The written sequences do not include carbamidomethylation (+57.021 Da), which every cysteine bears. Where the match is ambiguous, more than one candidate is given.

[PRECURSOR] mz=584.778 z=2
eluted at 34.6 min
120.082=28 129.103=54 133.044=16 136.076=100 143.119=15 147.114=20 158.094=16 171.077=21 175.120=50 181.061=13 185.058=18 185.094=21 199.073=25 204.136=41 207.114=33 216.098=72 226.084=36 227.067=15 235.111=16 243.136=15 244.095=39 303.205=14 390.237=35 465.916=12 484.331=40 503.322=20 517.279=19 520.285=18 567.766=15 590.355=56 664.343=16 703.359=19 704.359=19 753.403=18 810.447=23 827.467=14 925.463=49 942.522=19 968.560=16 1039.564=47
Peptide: NEDGYSLSVGK
Assignment confidence: firm, 99%
Modifications: none
Elemental formula: C49H77N13O20
Bond coverage: 8 of 10
Precursor neutral mass: 1167.541 Da
Residues whose order the peaks leave open: N1-E2, G4-Y5
Assignments: 129.103: y1-H2O, 136.076: imm. Y, 147.114: y1, 204.136: y2, 216.098: a2, 226.084: b2-H2O, 227.067: b2-NH3, 244.095: b2, 303.205: y3, 390.237: y4, 503.322: y5, 590.355: y6, 810.447: y8, 925.463: y9

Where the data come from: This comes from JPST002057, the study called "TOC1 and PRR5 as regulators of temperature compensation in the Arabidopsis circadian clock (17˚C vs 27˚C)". In terms of species, the sample is from Arabidopsis thaliana. Cleavage enzyme: trypsin. Run on Orbitrap Exploris 480, fragmented with HCD.